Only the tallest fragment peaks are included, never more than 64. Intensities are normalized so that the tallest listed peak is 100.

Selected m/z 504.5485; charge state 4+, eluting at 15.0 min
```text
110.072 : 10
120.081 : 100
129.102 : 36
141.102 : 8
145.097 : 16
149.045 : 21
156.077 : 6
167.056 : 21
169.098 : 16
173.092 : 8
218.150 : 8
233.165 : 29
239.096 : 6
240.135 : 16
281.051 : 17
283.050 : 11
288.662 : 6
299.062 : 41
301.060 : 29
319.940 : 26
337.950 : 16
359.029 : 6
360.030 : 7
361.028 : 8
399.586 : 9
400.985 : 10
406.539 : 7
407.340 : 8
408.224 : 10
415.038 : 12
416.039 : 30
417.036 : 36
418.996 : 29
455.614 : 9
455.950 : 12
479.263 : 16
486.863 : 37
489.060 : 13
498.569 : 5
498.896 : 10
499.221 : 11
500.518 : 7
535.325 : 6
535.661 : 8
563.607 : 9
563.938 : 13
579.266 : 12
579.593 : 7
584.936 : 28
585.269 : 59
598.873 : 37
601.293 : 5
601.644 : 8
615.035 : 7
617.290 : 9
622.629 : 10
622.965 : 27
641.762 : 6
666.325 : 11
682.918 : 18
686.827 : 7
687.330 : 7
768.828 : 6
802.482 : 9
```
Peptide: TAPAAPAAPAPAEKTPVKKKA [0.90]
Modifications: none
Formula: C91H155N25O26
Calculated mass: 2014.1575 Da
Explained intensity: 14%
Bond coverage: 5 of 20
Protein match: Histone H1.4 (H1-4, P10412)
Organism: Homo sapiens
Neutral mass: 2014.165 Da
Order taken from the database: T1-A2, P3-A5, P6-A8, P9-A10, P11-K19, K20-A21
Explained peaks: 218.15 [y2], 598.87 [y11^2], 399.59 [y11^3], 682.92 [y13^2], 455.61 [y13^3], 802.48 [y16^2], 535.33 [y16^3], 615.04 [y19^3], 173.09 [b2], 145.10 [a2], 455.95 [y13^3 iso1], 535.66 [y16^3 iso1]

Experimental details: Sample species: Homo sapiens. The sample: genotype: wild type. The samples were not digested with a protease. The instrument in this experiment was Orbitrap Exploris 480.